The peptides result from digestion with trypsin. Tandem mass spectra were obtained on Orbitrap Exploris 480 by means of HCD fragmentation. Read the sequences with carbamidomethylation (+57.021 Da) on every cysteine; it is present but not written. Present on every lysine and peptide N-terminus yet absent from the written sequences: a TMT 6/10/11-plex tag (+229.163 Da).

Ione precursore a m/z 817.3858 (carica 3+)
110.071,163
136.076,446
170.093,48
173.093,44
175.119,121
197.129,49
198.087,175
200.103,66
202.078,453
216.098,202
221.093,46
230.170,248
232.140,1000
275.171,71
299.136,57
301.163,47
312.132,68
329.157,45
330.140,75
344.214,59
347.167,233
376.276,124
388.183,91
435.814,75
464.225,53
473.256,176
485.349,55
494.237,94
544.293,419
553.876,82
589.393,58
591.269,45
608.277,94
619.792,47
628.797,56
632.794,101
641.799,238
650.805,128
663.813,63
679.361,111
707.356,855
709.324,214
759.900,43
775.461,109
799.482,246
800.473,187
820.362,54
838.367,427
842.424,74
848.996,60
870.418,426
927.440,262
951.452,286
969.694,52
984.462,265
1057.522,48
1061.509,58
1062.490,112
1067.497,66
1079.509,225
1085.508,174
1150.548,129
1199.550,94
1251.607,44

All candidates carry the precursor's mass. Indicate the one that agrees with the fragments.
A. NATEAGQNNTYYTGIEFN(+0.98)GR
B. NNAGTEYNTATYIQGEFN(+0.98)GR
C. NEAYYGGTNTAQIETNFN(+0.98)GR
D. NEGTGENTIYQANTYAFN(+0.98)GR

The answer is NEAYYGGTNTAQIETNFN(+0.98)GR, option C.

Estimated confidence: 98%
Assigned peaks: {"136.076": "imm Y", "173.093": "internal-TA", "175.119": "y1", "198.087": "internal-TN-H2O", "200.103": "internal-AQ", "216.098": "internal-TN", "221.093": "internal-YG", "230.170": "tag ion", "232.140": "y2", "329.157": "y3-H2O", "330.140": "y3-NH3", "344.214": "b1", "347.167": "y3", "388.183": "internal-TNTA", "473.256": "b2", "494.237": "y4", "544.293": "b3", "608.277": "y5", "679.361": "a4", "707.356": "b4", "709.324": "y6", "820.362": "y7-H2O", "838.367": "y7", "842.424": "a5", "870.418": "b5", "927.440": "b6", "951.452": "y8", "984.462": "b7", "1057.522": "a8", "1061.509": "y9-H2O", "1062.490": "y9-NH3", "1067.497": "b8-H2O", "1079.509": "y9", "1085.508": "b8", "1150.548": "y10", "1199.550": "b9", "1251.607": "y11"}